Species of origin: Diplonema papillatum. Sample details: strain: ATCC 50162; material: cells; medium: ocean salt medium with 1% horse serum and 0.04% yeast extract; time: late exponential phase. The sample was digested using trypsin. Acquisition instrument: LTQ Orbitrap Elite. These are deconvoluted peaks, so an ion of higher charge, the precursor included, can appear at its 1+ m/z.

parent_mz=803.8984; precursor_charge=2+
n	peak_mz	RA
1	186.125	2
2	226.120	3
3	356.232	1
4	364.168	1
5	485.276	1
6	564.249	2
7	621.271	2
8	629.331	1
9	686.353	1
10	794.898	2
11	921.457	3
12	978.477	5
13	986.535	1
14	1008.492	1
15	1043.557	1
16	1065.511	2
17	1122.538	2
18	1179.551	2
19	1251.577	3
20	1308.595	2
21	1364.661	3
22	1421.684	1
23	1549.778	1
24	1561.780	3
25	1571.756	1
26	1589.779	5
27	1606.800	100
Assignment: GK[Carbamidomethyl]LENSPFIEQC[Carbamidomethyl]K
Probability correct: 0.30
Other possibilities: [Carbamidomethyl]-GKLENSPFIEQC[Carbamidomethyl]K, 0.10
Too few site-determining ions to place the modification firmly.
Explained peaks (top candidate):
  226.120 b_2-NH3
  356.232 b_3
  485.276 b_4
  564.249 y_4
  686.353 b_6
  794.898 precursor-H2O^2
  921.457 y_7
  1008.492 y_8
  1043.557 b_9
  1122.538 y_9
  1251.577 y_10
  1364.661 y_11
  1549.778 y_12
  1606.800 precursor